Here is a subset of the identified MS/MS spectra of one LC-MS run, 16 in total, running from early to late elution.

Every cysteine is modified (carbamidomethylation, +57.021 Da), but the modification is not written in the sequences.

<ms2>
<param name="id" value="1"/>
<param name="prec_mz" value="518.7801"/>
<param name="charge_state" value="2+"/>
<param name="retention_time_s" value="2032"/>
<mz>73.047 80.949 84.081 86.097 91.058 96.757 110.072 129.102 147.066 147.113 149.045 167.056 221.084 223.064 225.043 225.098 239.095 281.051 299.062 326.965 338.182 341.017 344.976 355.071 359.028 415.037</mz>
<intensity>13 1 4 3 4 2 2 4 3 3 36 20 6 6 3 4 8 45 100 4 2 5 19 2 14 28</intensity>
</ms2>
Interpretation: SHLHSGSAIK (probable)
Modifications: none
Formula: C44H73N15O14
Intensity explained: 6%
Neutral mass: 1035.546 Da
Peak annotations: 84.081 imm. K-NH3, 86.097 imm. L/I, 110.072 imm. H, 129.102 y1-H2O, 147.113 y1, 225.098 b2, 338.182 b3

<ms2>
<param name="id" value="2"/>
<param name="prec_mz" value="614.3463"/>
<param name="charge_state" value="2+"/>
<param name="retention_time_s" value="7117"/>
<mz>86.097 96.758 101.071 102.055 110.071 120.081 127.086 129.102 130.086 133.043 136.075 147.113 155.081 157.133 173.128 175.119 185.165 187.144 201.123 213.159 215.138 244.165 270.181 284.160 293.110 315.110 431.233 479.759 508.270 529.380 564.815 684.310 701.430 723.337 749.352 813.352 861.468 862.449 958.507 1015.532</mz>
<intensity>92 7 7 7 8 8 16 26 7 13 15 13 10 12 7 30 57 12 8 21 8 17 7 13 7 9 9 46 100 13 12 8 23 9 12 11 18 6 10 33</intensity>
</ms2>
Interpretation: VLGPCGDILKR (confident)
Modifications: only the fixed ones
Formula: C53H94N16O15S
Intensity explained: 67%
Neutral mass: 1226.678 Da
Peak annotations: 86.097 imm. L/I, 127.086 int GP-CO, 133.043 imm. C(cam), 155.081 int GP, 175.119 y1, 185.165 a2, 213.159 b2, 270.181 b3, 315.110 int GPC, 431.233 y7²⁺, 479.759 y8²⁺, 508.270 y9²⁺, 529.380 y4, 564.815 y10²⁺, 701.430 y6, 958.507 y8, 1015.532 y9

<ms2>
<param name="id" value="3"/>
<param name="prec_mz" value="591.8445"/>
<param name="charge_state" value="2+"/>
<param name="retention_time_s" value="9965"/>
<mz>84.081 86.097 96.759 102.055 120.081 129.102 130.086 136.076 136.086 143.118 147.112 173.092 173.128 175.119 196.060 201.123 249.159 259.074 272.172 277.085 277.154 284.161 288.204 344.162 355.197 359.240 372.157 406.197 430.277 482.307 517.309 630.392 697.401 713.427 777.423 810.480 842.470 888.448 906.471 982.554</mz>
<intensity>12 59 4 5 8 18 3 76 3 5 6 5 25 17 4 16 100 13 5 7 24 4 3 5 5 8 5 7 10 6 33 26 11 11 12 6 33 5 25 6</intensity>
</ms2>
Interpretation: SLTAINTPIPR (confident)
Modifications: none
Formula: C52H91N15O16
Intensity explained: 25%
Neutral mass: 1181.674 Da
Peak annotations: 86.097 imm. L/I, 173.128 a2, 175.119 y1, 201.123 b2, 272.172 y2, 284.161 b3-H2O, 355.197 b4-H2O, 482.307 y4, 697.401 y6, 810.480 y7, 982.554 y9
Probable second peptide in the scan: YIEM[+15.9949]ISAAIR (2+, m/z 591.81): 277.154 b2, 288.204 y2, 359.240 y3, 406.197 b3, 430.277 y4, 517.309 y5, 630.392 y6, 777.423 y7, 906.471 y8

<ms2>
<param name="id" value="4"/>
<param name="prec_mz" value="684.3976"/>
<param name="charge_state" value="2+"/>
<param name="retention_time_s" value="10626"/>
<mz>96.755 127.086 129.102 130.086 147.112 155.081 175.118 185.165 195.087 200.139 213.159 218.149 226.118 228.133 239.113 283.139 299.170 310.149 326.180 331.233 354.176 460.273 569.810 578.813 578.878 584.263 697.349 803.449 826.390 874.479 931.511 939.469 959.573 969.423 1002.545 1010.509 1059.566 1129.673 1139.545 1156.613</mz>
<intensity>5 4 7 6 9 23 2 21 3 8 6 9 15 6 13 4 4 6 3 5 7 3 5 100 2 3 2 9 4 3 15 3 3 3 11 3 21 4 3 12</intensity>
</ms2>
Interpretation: THAVVSDLTLLAK (probable)
Modifications: none
Formula: C61H106N16O19
Intensity explained: 19%
Neutral mass: 1366.781 Da
Peak annotations: 129.102 y1-H2O, 130.086 y1-NH3, 147.112 y1, 200.139 y2-H2O, 218.149 y2, 239.113 b2, 310.149 b3, 331.233 y3, 959.573 y9, 1129.673 y11
Probable second peptide in the scan: LVPGAGATEIELAK (2+, m/z 684.89): 213.159 b2, 460.273 y4, 803.449 y7, 874.479 y8, 931.511 y9, 1002.545 y10, 1059.566 y11, 1156.613 y12

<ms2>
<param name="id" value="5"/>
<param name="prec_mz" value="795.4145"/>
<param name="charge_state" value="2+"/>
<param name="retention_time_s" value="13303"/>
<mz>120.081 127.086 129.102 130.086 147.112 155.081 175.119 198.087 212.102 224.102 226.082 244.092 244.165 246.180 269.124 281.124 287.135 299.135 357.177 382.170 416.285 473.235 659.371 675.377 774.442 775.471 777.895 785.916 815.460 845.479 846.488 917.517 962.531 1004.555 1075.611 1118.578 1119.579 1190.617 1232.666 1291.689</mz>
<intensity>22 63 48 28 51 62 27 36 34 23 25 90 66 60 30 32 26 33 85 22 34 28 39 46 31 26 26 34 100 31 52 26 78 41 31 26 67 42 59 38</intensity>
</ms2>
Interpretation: GPGSTDLFGVQDAVVK (confident)
Modifications: none
Formula: C70H112N18O24
Intensity explained: 45%
Neutral mass: 1588.814 Da
Peak annotations: 120.081 imm. F, 127.086 a2, 129.102 y1-H2O, 130.086 y1-NH3, 147.112 y1, 155.081 b2, 212.102 b3, 246.180 y2, 281.124 b4-H2O, 299.135 b4, 382.170 b5-H2O, 416.285 y4, 659.371 y6, 815.460 y8, 962.531 y9, 1075.611 y10, 1291.689 y12
Probable second peptide in the scan: QDILDSAAVASTVAAR (2+, m/z 794.42): 175.119 y1, 244.092 b2, 357.177 b3, 675.377 y7, 774.442 y8, 845.479 y9, 1118.578 y12

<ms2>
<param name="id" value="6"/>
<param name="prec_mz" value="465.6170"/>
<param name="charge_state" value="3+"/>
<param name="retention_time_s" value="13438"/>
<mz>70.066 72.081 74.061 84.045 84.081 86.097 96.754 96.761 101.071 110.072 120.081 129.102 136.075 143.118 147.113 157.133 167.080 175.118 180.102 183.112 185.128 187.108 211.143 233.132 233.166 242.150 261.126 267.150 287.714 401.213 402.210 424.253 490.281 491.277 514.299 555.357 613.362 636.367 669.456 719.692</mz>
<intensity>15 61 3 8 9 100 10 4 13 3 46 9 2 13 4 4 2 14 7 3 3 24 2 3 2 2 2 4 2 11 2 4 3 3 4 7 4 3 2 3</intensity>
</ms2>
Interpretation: IQTVIVQVLPER (confident)
Modifications: none
Formula: C63H111N17O18
Intensity explained: 59%
Neutral mass: 1393.829 Da
Peak annotations: 70.066 imm. P, 72.081 imm. V, 74.061 imm. T, 84.045 imm. E-H2O, 86.097 imm. L/I, 101.071 imm. Q, 175.118 y1, 211.143 int LP, 242.150 b2, 401.213 y3, 424.253 b4-H2O, 514.299 y4, 555.357 b5, 613.362 y5

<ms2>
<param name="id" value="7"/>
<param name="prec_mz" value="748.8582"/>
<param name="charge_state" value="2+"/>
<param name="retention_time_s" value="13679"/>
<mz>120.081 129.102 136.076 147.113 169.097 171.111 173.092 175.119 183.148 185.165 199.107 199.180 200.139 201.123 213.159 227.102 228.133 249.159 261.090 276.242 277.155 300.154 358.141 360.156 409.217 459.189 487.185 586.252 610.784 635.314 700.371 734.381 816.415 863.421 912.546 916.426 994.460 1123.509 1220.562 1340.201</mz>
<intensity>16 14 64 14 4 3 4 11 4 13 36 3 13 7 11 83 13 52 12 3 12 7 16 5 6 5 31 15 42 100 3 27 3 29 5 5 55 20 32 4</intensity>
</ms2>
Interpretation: LYPEMEVPESFR (confident)
Modifications: none
Formula: C68H101N15O21S
Intensity explained: 83%
Neutral mass: 1495.702 Da
Peak annotations: 120.081 imm. F, 136.076 imm. Y, 175.119 y1, 199.107 int PE-CO, 227.102 int PE, 249.159 a2, 261.090 int EM, 277.155 b2, 358.141 int PEM, 360.156 int MEV, 409.217 y3, 487.185 int PEME, 586.252 int PEMEV, 610.784 y10²⁺, 635.314 y5, 734.381 y6, 863.421 y7, 994.460 y8, 1123.509 y9, 1220.562 y10

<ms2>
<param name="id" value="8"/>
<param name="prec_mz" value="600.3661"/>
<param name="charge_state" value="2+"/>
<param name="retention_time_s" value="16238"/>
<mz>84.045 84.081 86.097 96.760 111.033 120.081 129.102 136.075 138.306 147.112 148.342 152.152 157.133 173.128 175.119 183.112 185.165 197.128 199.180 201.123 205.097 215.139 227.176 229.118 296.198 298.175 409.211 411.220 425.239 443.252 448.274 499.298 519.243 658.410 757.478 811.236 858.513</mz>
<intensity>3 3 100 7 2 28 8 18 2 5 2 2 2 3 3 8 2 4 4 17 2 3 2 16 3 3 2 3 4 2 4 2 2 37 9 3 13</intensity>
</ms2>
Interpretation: LDITVPLSLTK (confident)
Modifications: none
Formula: C55H98N12O17
Intensity explained: 65%
Neutral mass: 1198.718 Da
Peak annotations: 84.081 imm. K-NH3, 86.097 imm. L/I, 129.102 y1-H2O, 147.112 y1, 197.128 int VP, 201.123 a2, 215.139 int IT, 229.118 b2, 298.175 int TVP, 425.239 b4-H2O, 443.252 b4, 448.274 y4, 658.410 y6, 757.478 y7

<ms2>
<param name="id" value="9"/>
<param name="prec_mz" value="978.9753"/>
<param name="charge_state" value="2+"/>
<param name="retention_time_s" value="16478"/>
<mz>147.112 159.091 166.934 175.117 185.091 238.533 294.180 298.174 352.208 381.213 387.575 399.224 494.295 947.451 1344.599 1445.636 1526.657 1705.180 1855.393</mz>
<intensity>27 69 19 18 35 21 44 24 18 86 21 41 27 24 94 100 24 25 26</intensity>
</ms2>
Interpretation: SPITITGLEDNTEYEFK (probable)
Modifications: none
Formula: C87H133N19O32
Intensity explained: 65%
Neutral mass: 1955.936 Da
Peak annotations: 147.112 y1, 185.091 b2, 294.180 y2, 298.174 b3, 381.213 b4-H2O, 399.224 b4, 494.295 b5-H2O, 1344.599 y11, 1445.636 y12

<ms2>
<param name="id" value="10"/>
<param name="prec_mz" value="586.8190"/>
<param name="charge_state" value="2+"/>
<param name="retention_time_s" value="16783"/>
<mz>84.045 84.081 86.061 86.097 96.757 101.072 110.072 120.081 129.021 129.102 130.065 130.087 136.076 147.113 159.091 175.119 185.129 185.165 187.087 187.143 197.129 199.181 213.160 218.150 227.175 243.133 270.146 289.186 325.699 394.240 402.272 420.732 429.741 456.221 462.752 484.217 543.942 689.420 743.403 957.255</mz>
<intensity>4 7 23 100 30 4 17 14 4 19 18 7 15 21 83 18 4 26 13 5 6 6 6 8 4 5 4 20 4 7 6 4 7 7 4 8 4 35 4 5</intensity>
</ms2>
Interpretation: [-17.0265]-QSVWTSVIAAK (confident)
Modifications: cyclisation to pyroglutamate on the N-terminus
Formula: C54H85N13O16
Intensity explained: 64%
Neutral mass: 1171.623 Da
Peak annotations: 84.045 a1, 84.081 imm. K-NH3, 86.097 imm. L/I, 101.072 imm. Q, 129.102 y1-H2O, 130.087 y1-NH3, 147.113 y1, 159.091 imm. W, 185.129 int IA, 185.165 int VI-CO, 213.160 int VI, 218.150 y2, 270.146 a3, 289.186 y3, 402.272 y4, 429.741 y8-NH3²⁺, 456.221 a4, 484.217 b4, 689.420 y7

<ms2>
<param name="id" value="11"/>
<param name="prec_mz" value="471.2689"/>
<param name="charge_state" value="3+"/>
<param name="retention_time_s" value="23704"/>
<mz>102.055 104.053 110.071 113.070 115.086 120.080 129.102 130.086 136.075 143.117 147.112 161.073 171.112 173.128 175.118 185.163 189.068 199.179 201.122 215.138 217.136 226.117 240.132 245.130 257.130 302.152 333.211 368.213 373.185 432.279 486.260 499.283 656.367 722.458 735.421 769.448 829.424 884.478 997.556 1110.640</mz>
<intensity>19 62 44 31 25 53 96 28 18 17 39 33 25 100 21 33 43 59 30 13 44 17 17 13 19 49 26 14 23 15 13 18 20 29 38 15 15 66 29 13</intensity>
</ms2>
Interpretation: IGMLIDLSHVSVK (confident)
Modifications: none
Formula: C63H110N16O18S
Intensity explained: 44%
Neutral mass: 1410.785 Da
Peak annotations: 104.053 imm. M, 110.071 imm. H, 129.102 y1-H2O, 130.086 y1-NH3, 143.117 a2, 147.112 y1, 171.112 b2, 302.152 b3, 333.211 y3, 432.279 y4, 499.283 y9²⁺, 656.367 y6, 769.448 y7, 884.478 y8, 997.556 y9, 1110.640 y10

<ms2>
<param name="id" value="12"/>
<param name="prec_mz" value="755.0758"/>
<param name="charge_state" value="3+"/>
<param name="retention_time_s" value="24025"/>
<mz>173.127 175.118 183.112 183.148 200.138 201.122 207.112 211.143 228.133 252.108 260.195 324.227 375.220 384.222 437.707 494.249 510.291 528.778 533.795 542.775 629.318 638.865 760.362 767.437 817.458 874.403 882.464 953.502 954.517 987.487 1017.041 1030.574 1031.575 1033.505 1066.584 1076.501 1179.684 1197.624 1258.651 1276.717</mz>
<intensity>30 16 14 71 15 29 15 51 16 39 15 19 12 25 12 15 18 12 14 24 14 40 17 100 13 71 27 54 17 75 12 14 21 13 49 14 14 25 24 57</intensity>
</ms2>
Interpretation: KEGGLGSMNIPILADPTHTLAK (probable)
Modifications: none
Formula: C99H167N27O31S
Intensity explained: 75%
Neutral mass: 2262.206 Da
Peak annotations: 183.148 int IP-CO, 200.138 y2-H2O, 201.122 y2-NH3, 211.143 int IP, 228.133 int NI, 324.227 int IPI, 375.220 y7-H2O²⁺, 384.222 y7²⁺, 437.707 b9²⁺, 494.249 b10²⁺, 510.291 int PILAD, 533.795 y10²⁺, 542.775 b11²⁺, 629.318 b7, 638.865 y12²⁺, 760.362 b8, 767.437 y7, 874.403 b9, 882.464 y8, 953.502 y9, 987.487 b10, 1066.584 y10, 1197.624 b12, 1276.717 y12

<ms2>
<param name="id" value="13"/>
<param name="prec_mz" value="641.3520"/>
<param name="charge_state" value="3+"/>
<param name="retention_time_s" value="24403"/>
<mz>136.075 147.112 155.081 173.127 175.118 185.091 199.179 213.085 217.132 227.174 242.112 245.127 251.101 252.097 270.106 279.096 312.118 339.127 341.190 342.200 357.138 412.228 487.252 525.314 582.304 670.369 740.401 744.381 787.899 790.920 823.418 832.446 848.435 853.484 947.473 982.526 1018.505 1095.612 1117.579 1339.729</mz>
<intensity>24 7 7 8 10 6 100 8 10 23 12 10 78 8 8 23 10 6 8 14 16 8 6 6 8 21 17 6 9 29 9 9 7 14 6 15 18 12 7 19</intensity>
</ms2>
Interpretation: LIDPGSPFLELSQLAGHK (confident)
Modifications: none
Formula: C88H140N22O26
Intensity explained: 62%
Neutral mass: 1921.034 Da
Peak annotations: 147.112 y1, 155.081 int PG, 185.091 int SP, 199.179 a2, 213.085 int DP, 217.132 int PF-CO, 227.174 b2, 242.112 int PGS, 245.127 int PF, 270.106 int DPG, 341.190 y3, 342.200 b3, 357.138 int DPGS, 412.228 y4, 487.252 int PFLE, 525.314 y5, 670.369 y12²⁺, 740.401 y7, 790.920 y15²⁺, 848.435 y16²⁺, 853.484 y8, 982.526 y9, 1095.612 y10, 1339.729 y12

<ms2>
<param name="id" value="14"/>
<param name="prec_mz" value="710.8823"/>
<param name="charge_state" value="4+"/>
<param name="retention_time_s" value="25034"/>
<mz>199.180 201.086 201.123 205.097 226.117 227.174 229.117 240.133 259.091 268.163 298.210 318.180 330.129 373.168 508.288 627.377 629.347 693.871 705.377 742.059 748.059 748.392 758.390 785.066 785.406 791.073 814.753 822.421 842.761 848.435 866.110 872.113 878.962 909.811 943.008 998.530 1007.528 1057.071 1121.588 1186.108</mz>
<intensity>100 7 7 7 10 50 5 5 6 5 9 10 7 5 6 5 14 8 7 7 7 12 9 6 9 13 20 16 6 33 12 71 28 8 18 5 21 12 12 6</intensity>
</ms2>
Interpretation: LLATAEEVEKLQEELETMRPLLER (confident)
Modifications: none
Formula: C123H210N32O42S
Intensity explained: 86%
Neutral mass: 2839.500 Da
Peak annotations: 199.180 a2, 201.086 int AE, 201.123 int EV-CO, 227.174 b2, 229.117 int EV, 259.091 int EE, 298.210 b3, 330.129 int AEE, 373.168 int ATAE, 508.288 y8²⁺, 627.377 y5, 629.347 y10²⁺, 693.871 y11²⁺, 748.059 y18³⁺, 748.392 y18³⁺ M+1, 758.390 y12²⁺, 791.073 y19³⁺, 814.753 y20³⁺, 822.421 y13²⁺, 848.435 y21³⁺, 872.113 y22³⁺, 878.962 y14²⁺, 909.811 y23³⁺, 943.008 y15²⁺, 998.530 y8-NH3, 1007.528 y16²⁺, 1057.071 y17²⁺, 1121.588 y18²⁺, 1186.108 y19²⁺

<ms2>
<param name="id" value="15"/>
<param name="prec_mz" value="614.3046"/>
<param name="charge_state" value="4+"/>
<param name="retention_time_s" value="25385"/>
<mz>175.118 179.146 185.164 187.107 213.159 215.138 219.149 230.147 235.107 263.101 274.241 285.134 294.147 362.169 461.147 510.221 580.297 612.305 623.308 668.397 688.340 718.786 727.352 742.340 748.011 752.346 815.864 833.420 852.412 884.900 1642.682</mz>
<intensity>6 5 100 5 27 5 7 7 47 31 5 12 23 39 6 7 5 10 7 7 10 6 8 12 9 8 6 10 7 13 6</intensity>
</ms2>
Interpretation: LVDFVIHFMEDIDKEISEM[+15.9949]K (probable)
Modifications: oxidation on M19
Formula: C110H172N24O35S2
Intensity explained: 73%
Neutral mass: 2453.189 Da
Peak annotations: 185.164 a2, 213.159 b2, 230.147 y2-CH4SO, 235.107 int DF-CO, 263.101 int DF, 285.134 int HF, 294.147 y2, 362.169 int VDF, 510.221 y4, 623.308 y5, 742.340 y12²⁺, 748.011 y18³⁺, 752.346 y6, 815.864 y13²⁺

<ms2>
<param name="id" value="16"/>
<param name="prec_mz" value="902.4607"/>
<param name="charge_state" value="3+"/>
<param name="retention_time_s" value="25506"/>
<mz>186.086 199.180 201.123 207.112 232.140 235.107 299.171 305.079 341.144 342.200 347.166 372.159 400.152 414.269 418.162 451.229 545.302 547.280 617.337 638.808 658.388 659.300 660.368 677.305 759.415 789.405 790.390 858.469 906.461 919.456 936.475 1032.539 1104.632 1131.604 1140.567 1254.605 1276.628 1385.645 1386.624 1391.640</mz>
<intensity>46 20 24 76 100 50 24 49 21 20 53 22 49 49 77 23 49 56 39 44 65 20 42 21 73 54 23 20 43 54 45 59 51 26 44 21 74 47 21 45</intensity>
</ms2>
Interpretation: SFVDLDLLLGQIDPDQFELTVDGR (probable)
Modifications: none
Formula: C121H189N29O41
Intensity explained: 51%
Neutral mass: 2704.360 Da
Peak annotations: 186.086 int GQ, 201.123 int TV, 207.112 a2, 232.140 y2, 235.107 b2, 299.171 int LGQ, 341.144 int PDQ, 342.200 int LDL, 347.166 y3, 547.280 y5, 638.808 y11²⁺, 659.300 b6-H2O, 660.368 y6, 677.305 b6, 789.405 y7, 790.390 b7, 919.456 y8-NH3, 936.475 y8, 1276.628 y11, 1391.640 y12

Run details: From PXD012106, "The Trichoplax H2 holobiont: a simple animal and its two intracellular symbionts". Derived from Trichoplax sp. H2. Protein cleavage by trypsin. Measured on Q Exactive (HCD).